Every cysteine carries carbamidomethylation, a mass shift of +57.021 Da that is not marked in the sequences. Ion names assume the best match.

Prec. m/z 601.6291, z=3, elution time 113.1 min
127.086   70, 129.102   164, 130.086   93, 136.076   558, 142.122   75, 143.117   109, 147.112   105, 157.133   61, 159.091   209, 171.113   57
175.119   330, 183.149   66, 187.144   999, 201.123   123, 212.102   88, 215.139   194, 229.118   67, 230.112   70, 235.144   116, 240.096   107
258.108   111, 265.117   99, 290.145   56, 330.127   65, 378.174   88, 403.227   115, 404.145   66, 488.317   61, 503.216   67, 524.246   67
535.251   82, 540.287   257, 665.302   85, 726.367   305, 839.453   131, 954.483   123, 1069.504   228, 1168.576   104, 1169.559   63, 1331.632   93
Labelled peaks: 187.144 = a2, 136.076 = Imm-Y, 175.119 = y1, 726.367 = y5, 540.287 = y4, 1069.504 = y8, 159.091 = Imm-W, 215.139 = b2, 839.453 = y6, 954.483 = y7, 201.123 = int. DI-CO, 403.227 = y3, 258.108 = int. QE, 240.096 = int. QE-H2O, 1168.576 = y9, 1331.632 = y10, 535.251 = y8++, 230.112 = int. QE-CO, 229.118 = int. DI, 330.127 = int. VDD, 290.145 = y2
Rank 1: TIQEYVDDIWHLDR
ID confidence: 99%
PTMs: none | Formula: C81H119N21O26 | Monoisotopic mass: 1801.8635 Da | Explained intensity: 73% | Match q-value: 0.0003

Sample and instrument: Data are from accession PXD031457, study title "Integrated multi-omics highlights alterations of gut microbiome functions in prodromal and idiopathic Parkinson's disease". Recorded for this sample: organism: human gut metagenome; material: feces. Digest: trypsin. The instrument in this experiment was Q Exactive HF.